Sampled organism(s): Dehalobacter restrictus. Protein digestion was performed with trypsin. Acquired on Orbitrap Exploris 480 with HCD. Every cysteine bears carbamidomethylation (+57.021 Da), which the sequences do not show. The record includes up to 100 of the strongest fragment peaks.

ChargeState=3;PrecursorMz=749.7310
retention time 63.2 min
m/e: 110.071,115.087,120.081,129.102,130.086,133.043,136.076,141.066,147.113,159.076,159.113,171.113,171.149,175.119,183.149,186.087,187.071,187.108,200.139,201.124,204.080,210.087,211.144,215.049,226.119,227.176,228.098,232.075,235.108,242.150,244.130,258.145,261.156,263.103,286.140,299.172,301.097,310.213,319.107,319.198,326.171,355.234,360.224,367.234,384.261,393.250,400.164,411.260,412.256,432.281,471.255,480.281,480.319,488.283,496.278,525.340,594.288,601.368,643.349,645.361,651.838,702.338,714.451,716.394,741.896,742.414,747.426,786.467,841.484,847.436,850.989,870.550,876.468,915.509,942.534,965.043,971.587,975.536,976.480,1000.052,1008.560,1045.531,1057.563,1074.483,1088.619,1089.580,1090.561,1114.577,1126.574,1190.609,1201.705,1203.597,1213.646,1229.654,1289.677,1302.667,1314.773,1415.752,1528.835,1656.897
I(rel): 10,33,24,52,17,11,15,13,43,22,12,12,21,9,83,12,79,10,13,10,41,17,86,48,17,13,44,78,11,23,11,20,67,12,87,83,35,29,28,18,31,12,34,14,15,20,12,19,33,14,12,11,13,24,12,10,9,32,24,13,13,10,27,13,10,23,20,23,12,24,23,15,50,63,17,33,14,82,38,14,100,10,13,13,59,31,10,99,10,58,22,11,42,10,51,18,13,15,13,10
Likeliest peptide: ACSVEETRPVFTGVLLQVNK
Probability: 99%
Mods: only the fixed ones
Chemical formula: C98H163N27O31S
Calculated monoisotopic mass: 2246.1729 Da
Intensity explained: 31%
Bond coverage: 13 of 19
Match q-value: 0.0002
From protein: Beta sliding clamp (dnaN, A0A857DEU1)
Position in protein: 143-162
Organism: Dehalobacter restrictus
Order not shown by the fragments: A1-C2, T7-R8, P9-F11, T12-V14
Fragment annotation: {"120.081": "Imm-F", "129.102": "y1-H2O", "130.086": "y1-NH3", "133.043": "Imm-C(cam)", "147.113": "y1", "204.080": "a2", "232.075": "b2", "244.130": "y2-NH3", "258.145": "int(TGV)", "261.156": "y2", "301.097": "b3-H2O", "319.107": "b3", "355.234": "int(LLQ)", "360.224": "y3", "400.164": "b4-H2O", "471.255": "y4-NH3", "488.283": "y4", "601.368": "y5", "714.451": "y6", "786.467": "y14++", "850.989": "y15++", "915.509": "y16++", "965.043": "y17++", "971.587": "y9", "1000.052": "y18-NH3++", "1008.560": "y18++", "1314.773": "y12"}